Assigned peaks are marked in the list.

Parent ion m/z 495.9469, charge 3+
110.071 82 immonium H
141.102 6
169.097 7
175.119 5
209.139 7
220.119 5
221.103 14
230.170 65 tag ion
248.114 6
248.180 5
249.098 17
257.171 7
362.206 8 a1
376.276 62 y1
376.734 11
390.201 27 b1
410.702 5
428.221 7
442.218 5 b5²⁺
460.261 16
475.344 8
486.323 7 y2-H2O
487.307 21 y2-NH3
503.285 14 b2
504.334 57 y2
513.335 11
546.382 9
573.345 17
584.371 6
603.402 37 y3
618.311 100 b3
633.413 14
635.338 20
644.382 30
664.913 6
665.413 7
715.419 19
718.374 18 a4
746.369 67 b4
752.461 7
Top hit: (tmt)-C(cam)LDQHVQK(tmt)
Estimated confidence: 0.99
Precursor error: +0.9 ppm
Observed mass: 1484.819 Da
Residues the ladder does not order: none

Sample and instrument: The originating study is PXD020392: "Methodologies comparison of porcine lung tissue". Organism(s): Sus scrofa domesticus. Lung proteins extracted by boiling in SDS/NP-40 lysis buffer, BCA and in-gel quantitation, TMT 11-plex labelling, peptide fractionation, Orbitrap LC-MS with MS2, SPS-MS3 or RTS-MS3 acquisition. Experimental condition: material: lung tissue; tmt mix: control and hydrogen sulfide inhalation lung samples; fraction: fraction 4. Digested with trypsin. Which instrument and fragmentation? Orbitrap Fusion Lumos and HCD.